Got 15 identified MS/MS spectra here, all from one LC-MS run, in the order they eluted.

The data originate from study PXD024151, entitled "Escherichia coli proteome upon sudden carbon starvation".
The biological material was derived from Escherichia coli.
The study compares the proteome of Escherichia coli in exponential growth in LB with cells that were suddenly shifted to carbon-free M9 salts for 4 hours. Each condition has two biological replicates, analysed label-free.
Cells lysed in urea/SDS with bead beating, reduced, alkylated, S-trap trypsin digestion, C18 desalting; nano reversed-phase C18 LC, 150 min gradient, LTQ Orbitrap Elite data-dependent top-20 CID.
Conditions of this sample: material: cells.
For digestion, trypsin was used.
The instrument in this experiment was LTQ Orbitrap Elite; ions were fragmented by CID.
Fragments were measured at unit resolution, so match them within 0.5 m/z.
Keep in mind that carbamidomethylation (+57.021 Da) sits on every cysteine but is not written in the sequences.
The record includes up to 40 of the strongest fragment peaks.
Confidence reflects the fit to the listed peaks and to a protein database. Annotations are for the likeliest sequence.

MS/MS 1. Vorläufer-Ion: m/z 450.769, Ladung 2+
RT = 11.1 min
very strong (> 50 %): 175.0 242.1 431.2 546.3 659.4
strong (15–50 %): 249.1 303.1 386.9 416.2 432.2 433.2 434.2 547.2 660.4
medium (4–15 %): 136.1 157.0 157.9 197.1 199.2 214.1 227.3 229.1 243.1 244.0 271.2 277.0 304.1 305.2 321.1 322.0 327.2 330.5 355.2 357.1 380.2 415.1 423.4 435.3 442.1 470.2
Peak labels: y1-H2O = 157.0 | y1 = 175.0 | a3 = 214.1 | b3 = 242.1 | y2 = 303.1 | a4 = 327.2 | b4 = 355.2 | y6^2 = 386.9 | y3 = 431.2 | y3 iso1 = 432.2 | b5 = 470.2 | y4 = 546.3 | y4 iso1 = 547.2 | y5 = 659.4 | y5 iso1 = 660.4
Candidates:
- GAIIDKQR: 0.99
Backbone bonds with an ion: 6 of 7

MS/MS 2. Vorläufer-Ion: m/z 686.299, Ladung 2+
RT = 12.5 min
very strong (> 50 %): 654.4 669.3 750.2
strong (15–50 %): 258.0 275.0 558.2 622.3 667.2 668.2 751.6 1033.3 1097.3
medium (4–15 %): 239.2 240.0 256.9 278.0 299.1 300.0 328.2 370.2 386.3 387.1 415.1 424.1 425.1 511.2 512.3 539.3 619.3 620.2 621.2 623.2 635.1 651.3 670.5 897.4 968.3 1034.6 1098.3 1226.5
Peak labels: a2 or y2-NH3 = 258.0 | y2 = 275.0 | b3 = 415.1 | y5 = 622.3 | y5 iso1 = 623.2 | b5 = 635.1 | b6 = 750.2 | b7 = 897.4 | b8 = 968.3 | b9 = 1097.3 | b9 iso1 = 1098.3
Candidates:
- REEYGDM(ox)AEQK: 0.99
Backbone bonds with an ion: 6 of 10

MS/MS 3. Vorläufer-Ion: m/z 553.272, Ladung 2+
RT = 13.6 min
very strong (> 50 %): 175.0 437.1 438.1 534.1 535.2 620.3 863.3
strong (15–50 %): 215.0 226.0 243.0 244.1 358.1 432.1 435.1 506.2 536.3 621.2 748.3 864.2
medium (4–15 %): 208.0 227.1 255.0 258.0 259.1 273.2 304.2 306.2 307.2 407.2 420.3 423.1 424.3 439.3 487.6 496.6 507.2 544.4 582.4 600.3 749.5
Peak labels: y1 = 175.0 | a2 = 215.0 | b2 = 243.0 | y2 = 304.2 | b3 = 358.1 | y7^2 = 432.1 | y3 = 435.1 | y8^2 = 496.6 | y4 = 506.2 | y4 iso1 = 507.2 | p-H2O^2 = 544.4 | b5-H2O = 582.4 | b5 = 600.3 | y5 = 620.3 | y5 iso1 = 621.2 | y6 = 748.3 | y6 iso1 = 749.5 | y7 = 863.3 | y7 iso1 = 864.2
Candidates:
- IEDKNAMER: 0.99
Backbone bonds with an ion: 8 of 8

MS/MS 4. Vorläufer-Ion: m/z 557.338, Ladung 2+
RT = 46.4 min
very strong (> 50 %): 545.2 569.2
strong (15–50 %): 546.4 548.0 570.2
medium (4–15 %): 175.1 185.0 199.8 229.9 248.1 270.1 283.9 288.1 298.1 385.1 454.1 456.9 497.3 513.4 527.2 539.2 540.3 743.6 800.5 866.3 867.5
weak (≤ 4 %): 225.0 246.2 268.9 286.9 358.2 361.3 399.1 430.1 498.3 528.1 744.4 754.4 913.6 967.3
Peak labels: b2 = 185.0 | y2 = 248.1 | a3 = 270.1 | b3 = 298.1 | y3 = 361.3 | y4-H2O = 430.1 | b4 = 454.1 | y5-H2O = 527.2 | y5 = 545.2 | y5 iso1 = 546.4 | p-H2O^2 = 548.0 | b5 = 569.2 | b5 iso1 = 570.2 | b8 = 866.3
Candidates:
- AILRDPSITK: 0.99
Backbone bonds with an ion: 6 of 9

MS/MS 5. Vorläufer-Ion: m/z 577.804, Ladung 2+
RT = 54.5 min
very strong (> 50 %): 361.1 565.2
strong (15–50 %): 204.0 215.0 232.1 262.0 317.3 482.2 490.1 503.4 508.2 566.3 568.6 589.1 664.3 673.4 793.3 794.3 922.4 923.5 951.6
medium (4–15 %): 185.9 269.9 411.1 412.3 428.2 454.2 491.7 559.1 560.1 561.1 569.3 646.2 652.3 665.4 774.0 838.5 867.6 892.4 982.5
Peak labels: y2 = 204.0 | y3 = 317.3 | b5 = 482.2 | y4 = 503.4 | b7 = 652.3 | y6 = 673.4 | b8 = 838.5 | y8 = 867.6 | b9 = 951.6 | y9 = 982.5
Candidates:
- ATDGHVAWLGK: 0.99
Backbone bonds with an ion: 6 of 10

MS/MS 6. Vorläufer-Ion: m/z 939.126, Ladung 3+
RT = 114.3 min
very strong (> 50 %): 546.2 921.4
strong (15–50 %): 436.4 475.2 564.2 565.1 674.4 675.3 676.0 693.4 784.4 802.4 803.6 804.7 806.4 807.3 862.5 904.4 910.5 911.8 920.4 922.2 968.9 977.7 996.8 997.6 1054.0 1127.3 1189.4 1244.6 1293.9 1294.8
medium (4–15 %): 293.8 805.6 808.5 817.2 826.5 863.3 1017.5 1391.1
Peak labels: b4-NH3 = 475.2 | y6 = 674.4 | b6-NH3 = 693.4 | y8-H2O = 784.4 | y8 = 802.4 | b7-NH3 = 806.4 | b15-H2O^2 = 826.5 | b8-H2O = 862.5 | b8-H2O iso1 = 863.3 | y18^2 = 968.9 | y19^2 = 996.8 | y10 = 1017.5 | y20^2 = 1054.0 | y21^2 = 1127.3 | y24^2 = 1293.9
Candidates:
- QTVYAFLGDGEM(ox)DEPESKGAITIATR: 0.90
Backbone bonds with an ion: 8 of 25

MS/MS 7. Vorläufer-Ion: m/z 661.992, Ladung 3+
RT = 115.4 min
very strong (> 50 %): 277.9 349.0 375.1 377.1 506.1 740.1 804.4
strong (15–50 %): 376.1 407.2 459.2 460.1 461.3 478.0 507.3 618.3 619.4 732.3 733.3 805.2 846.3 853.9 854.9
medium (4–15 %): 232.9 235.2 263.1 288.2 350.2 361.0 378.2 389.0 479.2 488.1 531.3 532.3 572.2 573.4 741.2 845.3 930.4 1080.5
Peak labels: b3 = 277.9 | b4 = 377.1 | b4 iso1 = 378.2 | b5-H2O = 488.1 | b5 = 506.1 | b5 iso1 = 507.3 | b7 = 732.3 | y12^2 = 740.1 | y13^2 = 804.4 | y14^2 = 853.9
Candidates:
- GGYVEPEYVQAMLDREK: 0.90
Backbone bonds with an ion: 4 of 16

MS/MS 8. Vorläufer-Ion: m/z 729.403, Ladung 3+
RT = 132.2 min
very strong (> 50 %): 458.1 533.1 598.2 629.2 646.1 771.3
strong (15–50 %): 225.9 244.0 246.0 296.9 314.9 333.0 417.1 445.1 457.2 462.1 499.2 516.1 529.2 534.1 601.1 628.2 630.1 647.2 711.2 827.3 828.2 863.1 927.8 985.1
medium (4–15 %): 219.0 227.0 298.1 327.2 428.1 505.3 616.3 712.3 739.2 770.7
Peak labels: b2 = 219.0 | y2 = 246.0 | b3 = 333.0 | b4-NH3 = 445.1 | b4 = 462.1 | b5-NH3 or y5-NH3 = 516.1 | y5 or b5 = 533.1 | b6-H2O = 628.2 | b6-NH3 = 629.2 | b6-NH3 iso1 = 630.1 | b6 = 646.1 | b6 iso1 = 647.2 | y15^2 = 771.3 | y16^2 or b16^2 = 827.3 | y17^2 = 863.1 | y18^2 = 927.8
Candidates:
- AFNEALPLTGVVLTKVDGDAR: 0.90
Backbone bonds with an ion: 5 of 20

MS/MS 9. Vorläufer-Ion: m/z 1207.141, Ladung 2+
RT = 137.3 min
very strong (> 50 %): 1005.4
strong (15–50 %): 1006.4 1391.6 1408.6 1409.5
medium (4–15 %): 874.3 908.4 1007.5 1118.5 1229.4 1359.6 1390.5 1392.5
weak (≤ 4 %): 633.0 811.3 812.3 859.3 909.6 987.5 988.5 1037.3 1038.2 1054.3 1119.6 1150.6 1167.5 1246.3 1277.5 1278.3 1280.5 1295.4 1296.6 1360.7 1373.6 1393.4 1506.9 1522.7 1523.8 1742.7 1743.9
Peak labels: y7 = 811.3 | y7 iso1 = 812.3 | b8-NH3 = 874.3 | y8 = 908.4 | y8 iso1 = 909.6 | y9-H2O = 987.5 | y9 = 1005.4 | y9 iso1 = 1006.4 | b9-NH3 = 1037.3 | b9 = 1054.3 | y10 = 1118.5 | y10 iso1 = 1119.6 | b10 = 1167.5 | y11-NH3 = 1229.4 | b11-H2O = 1277.5 | b11 = 1295.4 | y12 = 1359.6 | y12 iso1 = 1360.7 | b12-H2O = 1390.5 | b12-NH3 = 1391.6 | b12-NH3 iso1 = 1392.5 | b12 = 1408.6 | b12 iso1 = 1409.5 | y13 = 1522.7 | y13 iso1 = 1523.8 | y15 = 1742.7
Candidates:
- QALTEQGYYLQLPPPPEDLLK: 0.90
Backbone bonds with an ion: 8 of 20

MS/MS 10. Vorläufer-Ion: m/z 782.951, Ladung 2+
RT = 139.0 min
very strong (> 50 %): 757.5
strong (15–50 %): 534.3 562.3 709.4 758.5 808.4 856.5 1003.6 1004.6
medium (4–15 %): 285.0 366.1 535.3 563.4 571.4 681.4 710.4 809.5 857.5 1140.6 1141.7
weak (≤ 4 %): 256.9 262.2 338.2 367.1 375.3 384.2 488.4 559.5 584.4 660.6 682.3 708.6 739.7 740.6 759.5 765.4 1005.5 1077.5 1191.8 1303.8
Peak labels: y2 = 262.2 | y3 = 375.3 | y4 = 488.4 | a5 = 534.3 | b5 = 562.3 | b5 iso1 = 563.4 | a6 = 681.4 | b6 = 709.4 | b6 iso1 = 710.4 | y7 = 757.5 | y7 iso1 = 758.5 | b7 = 808.4 | b7 iso1 = 809.5 | y8 = 856.5 | y8 iso1 = 857.5 | y9 = 1003.6 | y9 iso1 = 1004.6 | b10 = 1077.5 | y10 = 1140.6
Candidates:
- (pyro)-QISLHFVPTAILSR: 0.99
Backbone bonds with an ion: 7 of 13

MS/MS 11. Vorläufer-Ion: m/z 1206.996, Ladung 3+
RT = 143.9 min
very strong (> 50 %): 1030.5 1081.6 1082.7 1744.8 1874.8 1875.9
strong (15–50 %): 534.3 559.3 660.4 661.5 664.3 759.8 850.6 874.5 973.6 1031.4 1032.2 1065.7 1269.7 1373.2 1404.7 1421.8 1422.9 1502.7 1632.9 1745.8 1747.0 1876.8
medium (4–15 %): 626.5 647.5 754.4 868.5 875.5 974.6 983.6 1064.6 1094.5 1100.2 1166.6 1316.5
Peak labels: y5 = 559.3 | y6 = 660.4 | b8-H2O = 850.6 | b8 = 868.5 | y8 = 874.5 | y8 iso1 = 875.5 | y9 = 973.6 | y9 iso1 = 974.6 | y10 = 1030.5 | y10 iso1 = 1031.4 | b10-NH3 = 1064.6 | b10 = 1081.6 | b10 iso1 = 1082.7 | y24^2 = 1269.7 | b26^2 = 1373.2 | b13-NH3 = 1404.7 | b13 = 1421.8 | b13 iso1 = 1422.9 | b16 or y33-H2O^2 = 1744.8 | y18 = 1874.8 | y18 iso1 = 1875.9
Candidates:
- ITLQNGKLNVPENPIIPYIEGDGIGVDVTPAMLK: 0.90
Backbone bonds with an ion: 9 of 33

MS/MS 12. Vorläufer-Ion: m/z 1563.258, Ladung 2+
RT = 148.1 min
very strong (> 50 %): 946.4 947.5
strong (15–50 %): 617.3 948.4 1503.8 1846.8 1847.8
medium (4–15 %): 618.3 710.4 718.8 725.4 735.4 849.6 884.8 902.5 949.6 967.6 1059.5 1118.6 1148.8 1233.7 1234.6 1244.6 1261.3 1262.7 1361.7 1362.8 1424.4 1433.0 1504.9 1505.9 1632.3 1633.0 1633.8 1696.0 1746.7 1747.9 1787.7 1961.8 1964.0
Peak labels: y5 = 617.3 | y5 iso1 = 618.3 | b7-NH3 = 710.4 | y7 = 849.6 | y8 = 946.4 | y8 iso1 = 947.5 | y9 = 1059.5 | y11 = 1233.7 | y11 iso1 = 1234.6 | b11-H2O = 1261.3 | b11-NH3 = 1262.7 | y12 = 1361.7 | y13 = 1433.0 | y14 = 1503.8 | y14 iso1 = 1504.9 | y15 = 1633.0 | y15 iso1 = 1633.8 | b16-H2O = 1746.7 | b16-NH3 = 1747.9 | y17 = 1846.8 | y17 iso1 = 1847.8 | b18-H2O = 1961.8
Candidates:
- EGNPIESQFNYTLEAAQSSLPMTPMTLR: 0.90
Backbone bonds with an ion: 10 of 27

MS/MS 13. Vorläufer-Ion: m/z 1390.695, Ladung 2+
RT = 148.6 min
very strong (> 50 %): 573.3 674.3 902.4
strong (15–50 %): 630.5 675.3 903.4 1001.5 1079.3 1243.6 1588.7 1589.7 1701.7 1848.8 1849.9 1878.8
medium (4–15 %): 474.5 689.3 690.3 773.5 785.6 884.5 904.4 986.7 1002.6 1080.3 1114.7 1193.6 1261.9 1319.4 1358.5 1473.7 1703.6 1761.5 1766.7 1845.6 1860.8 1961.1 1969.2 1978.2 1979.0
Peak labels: y5 = 573.3 | y6 = 674.3 | y6 iso1 = 675.3 | b6 = 690.3 | y7 = 773.5 | y8 = 902.4 | y8 iso1 = 903.4 | y9 = 1001.5 | y9 iso1 = 1002.6 | b9 = 1079.3 | b9 iso1 = 1080.3 | y10 = 1114.7 | y11 = 1243.6 | y12 = 1358.5 | y13 = 1473.7 | y14 = 1588.7 | y14 iso1 = 1589.7 | y15 = 1701.7 | y16 = 1848.8 | y16 iso1 = 1849.9 | b16-H2O = 1860.8 | b16 = 1878.8
Candidates:
- M(ox)TLEQALEFIDDDELVEVTPTSIR: 0.99
Backbone bonds with an ion: 13 of 23

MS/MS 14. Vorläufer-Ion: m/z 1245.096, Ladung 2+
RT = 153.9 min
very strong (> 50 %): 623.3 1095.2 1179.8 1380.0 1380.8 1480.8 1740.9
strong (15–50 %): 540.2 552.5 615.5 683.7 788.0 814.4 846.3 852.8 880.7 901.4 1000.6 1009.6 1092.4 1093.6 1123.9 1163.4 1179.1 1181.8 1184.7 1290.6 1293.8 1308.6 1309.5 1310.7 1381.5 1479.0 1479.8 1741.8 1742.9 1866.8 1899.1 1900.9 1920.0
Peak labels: y4 = 552.5 | y5 = 623.3 | b8-H2O = 846.3 | y7 = 880.7 | y8 = 1009.6 | b10-NH3 = 1093.6 | y10 = 1179.8 | b11 = 1181.8 | b12-NH3 = 1293.8 | y11 = 1308.6 | y11 iso1 = 1309.5 | b12 = 1310.7 | y12 = 1380.0 | y13 = 1479.0 | y13 iso1 = 1479.8 | b14 = 1480.8 | y15 = 1740.9 | y15 iso1 = 1741.8 | b17 = 1866.8 | b18-H2O = 1920.0
Candidates:
- NVEGSVYDFVAEGIEEQAEYLK: 0.90
Backbone bonds with an ion: 9 of 21

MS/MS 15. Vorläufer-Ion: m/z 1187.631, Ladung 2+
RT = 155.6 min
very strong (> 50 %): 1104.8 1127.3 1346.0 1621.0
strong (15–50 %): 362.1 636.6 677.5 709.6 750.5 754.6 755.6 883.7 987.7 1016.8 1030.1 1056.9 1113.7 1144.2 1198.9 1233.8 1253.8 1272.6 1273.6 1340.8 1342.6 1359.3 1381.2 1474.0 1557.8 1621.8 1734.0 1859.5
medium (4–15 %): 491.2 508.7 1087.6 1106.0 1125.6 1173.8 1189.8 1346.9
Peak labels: y5 = 491.2 | y7 = 677.5 | b8 = 754.6 | b9-H2O = 883.7 | y10 = 1016.8 | b12-H2O = 1253.8 | b13-H2O = 1340.8 | y13 = 1346.0 | y13 iso1 = 1346.9 | y14 = 1474.0 | y15 = 1621.0 | y16 = 1734.0
Candidates:
- IANASALLM(ox)QLESPLESVMAAAK: 0.90
Backbone bonds with an ion: 7 of 22